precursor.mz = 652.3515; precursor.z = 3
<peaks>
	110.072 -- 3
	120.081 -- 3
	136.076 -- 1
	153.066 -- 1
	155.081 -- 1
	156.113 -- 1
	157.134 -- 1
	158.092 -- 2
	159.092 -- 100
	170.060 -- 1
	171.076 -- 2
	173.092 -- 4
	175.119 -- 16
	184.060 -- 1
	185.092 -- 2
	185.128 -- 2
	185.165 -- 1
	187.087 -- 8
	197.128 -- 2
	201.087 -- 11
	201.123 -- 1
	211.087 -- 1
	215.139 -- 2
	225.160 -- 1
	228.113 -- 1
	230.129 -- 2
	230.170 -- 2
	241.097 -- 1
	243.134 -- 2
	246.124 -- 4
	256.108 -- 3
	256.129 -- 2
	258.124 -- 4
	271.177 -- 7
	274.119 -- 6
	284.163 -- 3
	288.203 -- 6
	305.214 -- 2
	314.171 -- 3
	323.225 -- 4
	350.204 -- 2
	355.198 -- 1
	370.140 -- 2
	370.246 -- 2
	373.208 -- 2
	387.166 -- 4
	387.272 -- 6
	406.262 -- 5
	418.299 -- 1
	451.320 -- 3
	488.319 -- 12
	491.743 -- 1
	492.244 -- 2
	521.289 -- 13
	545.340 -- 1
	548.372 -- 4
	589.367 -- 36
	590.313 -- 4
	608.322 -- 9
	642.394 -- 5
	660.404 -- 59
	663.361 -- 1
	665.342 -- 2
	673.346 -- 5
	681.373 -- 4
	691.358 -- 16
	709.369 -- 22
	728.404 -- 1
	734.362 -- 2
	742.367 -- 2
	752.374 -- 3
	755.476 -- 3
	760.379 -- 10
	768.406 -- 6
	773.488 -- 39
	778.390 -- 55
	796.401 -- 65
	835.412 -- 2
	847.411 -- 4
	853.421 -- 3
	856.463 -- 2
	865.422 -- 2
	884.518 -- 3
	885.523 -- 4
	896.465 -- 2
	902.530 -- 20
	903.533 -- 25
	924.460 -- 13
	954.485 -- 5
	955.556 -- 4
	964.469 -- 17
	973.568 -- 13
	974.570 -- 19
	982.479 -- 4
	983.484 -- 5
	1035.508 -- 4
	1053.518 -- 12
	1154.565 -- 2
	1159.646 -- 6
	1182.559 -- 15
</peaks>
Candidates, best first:
* (+304.21)-TDSTSWAELATTVIR, very strong
Mods: a TMTpro tag on the N-terminus; Monoisotopic mass: 1954.0332 Da; Matched intensity: 80%; Precursor neutral mass: 1954.033 Da; Residues whose order the peaks leave open: none
Ions assigned: 175.119: y1; 288.203: y2; 387.272: y3; 488.319: y4; 589.367: y5; 660.404: y6; 773.488: y7; 902.530: y8; 973.568: y9; 1159.646: y10; 406.262: b1; 521.289: b2; 608.322: b3; 709.369: b4; 796.401: b5; 982.479: b6; 1053.518: b7; 1182.559: b8; 158.092: y1-17; 271.177: y2-17; 370.246: y3-17; 642.394: y6-18; 755.476: y7-18; 884.518: y8-18; 955.556: y9-18; 590.313: b3-18; 691.358: b4-18; 778.390: b5-18; 964.469: b6-18; 1035.508: b7-18; 681.373: a4; 768.406: a5; 954.485: a6; 1154.565: a8; 155.081: internal AT-18; 157.134: internal LA-28; 173.092: internal AT; 185.128: internal LA; 201.087: internal AE; 201.123: internal TV; 215.139: internal EL-28; 230.129: internal WA-28; 243.134: internal EL; 246.124: internal SW-28; 256.108: internal SW-18; 258.124: internal WA; 274.119: internal SW; 314.171: internal AEL; 373.208: internal ATTV; 387.166: internal WAE; 159.092: imm W; 305.214: intact tag

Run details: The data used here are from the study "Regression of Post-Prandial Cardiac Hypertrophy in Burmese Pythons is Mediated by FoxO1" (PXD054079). The sample was obtained from Python bivittatus. Sample details: material: heart ventricle tissue; mixed: pooled feeding timepoints (TMT multiplex). Protease for the digest: trypsin. Mass spectrometer used: Q Exactive HF-X. Fragment m/z values are singly charged equivalents where a charge could be assigned, and as recorded otherwise.